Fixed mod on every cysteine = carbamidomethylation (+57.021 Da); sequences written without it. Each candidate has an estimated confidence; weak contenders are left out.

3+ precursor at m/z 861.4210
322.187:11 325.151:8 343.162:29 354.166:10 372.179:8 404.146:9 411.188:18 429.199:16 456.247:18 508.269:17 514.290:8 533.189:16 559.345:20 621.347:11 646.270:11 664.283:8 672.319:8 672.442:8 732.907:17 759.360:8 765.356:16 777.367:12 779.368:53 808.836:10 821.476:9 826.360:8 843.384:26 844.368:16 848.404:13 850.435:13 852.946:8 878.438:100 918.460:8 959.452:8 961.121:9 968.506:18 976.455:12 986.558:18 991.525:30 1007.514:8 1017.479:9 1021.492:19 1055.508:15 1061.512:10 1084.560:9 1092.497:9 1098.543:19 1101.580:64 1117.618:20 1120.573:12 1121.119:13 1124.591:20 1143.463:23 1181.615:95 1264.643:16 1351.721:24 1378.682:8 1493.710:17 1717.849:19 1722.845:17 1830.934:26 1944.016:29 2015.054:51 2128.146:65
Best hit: EYEEILAQIDNYN[Deamidated]GEQLGELIK [near certain, 98%]
PTMs: deamidation on N13 | Chemical formula: C114H176N26O42 | Theoretical neutral mass: 2581.2435 Da | Precursor error: -0.9 ppm | Protein match: glycine--tRNA ligase (SMACR_08842, A0A8S8ZGD1) | Location: 230-251 | Protein's organism: Sordaria macrospora | Neutral mass: 2581.241 Da
Annotation:
322.187 11 unassigned
325.151 8 unassigned
343.162 29 int IDN
354.166 10 int EEI-H2O
372.179 8 int EEI
404.146 9 b3-H2O
411.188 18 unassigned
429.199 16 unassigned
456.247 18 unassigned
508.269 17 unassigned
514.290 8 unassigned
533.189 16 b4-H2O
559.345 20 y5
621.347 11 unassigned
646.270 11 b5-H2O
664.283 8 b5
672.319 8 unassigned
672.442 8 unassigned
732.907 17 unassigned
759.360 8 b6-H2O
765.356 16 unassigned
777.367 12 b6
779.368 53 unassigned
808.836 10 unassigned
821.476 9 unassigned
826.360 8 unassigned
843.384 26 unassigned
844.368 16 unassigned
848.404 13 b7
850.435 13 unassigned
852.946 8 unassigned
878.438 100 unassigned
918.460 8 unassigned
959.452 8 unassigned
961.121 9 unassigned
968.506 18 unassigned
976.455 12 b8
986.558 18 y9
991.525 30 unassigned
1007.514 8 unassigned
1017.479 9 unassigned
1021.492 19 unassigned
1055.508 15 unassigned
1061.512 10 unassigned
1084.560 9 y10-NH3
1092.497 9 unassigned
1098.543 19 unassigned
1101.580 64 y10
1117.618 20 unassigned
1120.573 12 unassigned
1121.119 13 unassigned
1124.591 20 unassigned
1143.463 23 unassigned
1181.615 95 unassigned
1264.643 16 y11
1351.721 24 unassigned
1378.682 8 y12
1493.710 17 y13
1717.849 19 unassigned
1722.845 17 unassigned
1830.934 26 unassigned
1944.016 29 unassigned
2015.054 51 unassigned
2128.146 65 unassigned

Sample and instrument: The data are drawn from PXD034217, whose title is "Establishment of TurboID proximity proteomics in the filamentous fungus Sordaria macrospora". This sample is of Sordaria macrospora origin. Sample details: material: mycelium; medium: Sordaria Westergaard's medium with 50 nM biotin and 40 mg/L arginine; time: 4 days growth; treatment: biotin boost 10 µM, 30 min; extract: biotin affinity purification (Strep-Tactin). Cleavage enzyme: trypsin. Instrument: Q Exactive HF. Fragments with a clear isotope pattern were recalculated as singly charged ions.